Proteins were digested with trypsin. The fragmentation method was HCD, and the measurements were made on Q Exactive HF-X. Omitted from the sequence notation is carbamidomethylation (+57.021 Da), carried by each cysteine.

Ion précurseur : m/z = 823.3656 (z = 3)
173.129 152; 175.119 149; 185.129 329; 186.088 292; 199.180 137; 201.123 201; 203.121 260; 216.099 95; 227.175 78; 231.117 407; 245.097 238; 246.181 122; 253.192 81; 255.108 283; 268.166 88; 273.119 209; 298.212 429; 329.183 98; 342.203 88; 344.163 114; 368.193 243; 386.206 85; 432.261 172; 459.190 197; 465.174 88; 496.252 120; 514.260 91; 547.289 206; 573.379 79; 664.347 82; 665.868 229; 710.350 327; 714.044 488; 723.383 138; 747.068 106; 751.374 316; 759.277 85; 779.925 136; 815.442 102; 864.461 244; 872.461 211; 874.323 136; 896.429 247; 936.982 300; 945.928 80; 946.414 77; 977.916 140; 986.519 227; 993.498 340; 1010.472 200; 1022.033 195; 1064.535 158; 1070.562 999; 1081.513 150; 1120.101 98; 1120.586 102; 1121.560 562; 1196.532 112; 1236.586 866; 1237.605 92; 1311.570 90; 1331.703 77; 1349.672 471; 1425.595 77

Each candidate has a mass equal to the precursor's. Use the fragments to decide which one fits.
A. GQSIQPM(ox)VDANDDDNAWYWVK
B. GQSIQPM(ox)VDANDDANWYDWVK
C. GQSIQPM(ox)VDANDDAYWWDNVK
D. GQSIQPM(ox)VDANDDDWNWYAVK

The answer is GQSIQPM(ox)VDANDDANWYDWVK, option B. Match counts for b and y ions: 11 for A, 15 for B, 11 for C and 10 for D.

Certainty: 99%
Interpreted peaks: [(246.181, "y2"), (432.261, "y3"), (547.289, "y4"), (710.350, "y5"), (896.429, "y6"), (1010.472, "y7"), (1081.513, "y8"), (1196.532, "y9"), (1311.570, "y10"), (1425.595, "y11"), (977.916, "y16²⁺"), (186.088, "b2"), (273.119, "b3"), (386.206, "b4"), (514.260, "b5"), (255.108, "b3-H2O"), (368.193, "b4-H2O"), (496.252, "b5-H2O"), (329.183, "int(QSI)"), (344.163, "int(PM(ox)V)"), (459.190, "int(PM(ox)VD)"), (465.174, "int(WYD)")]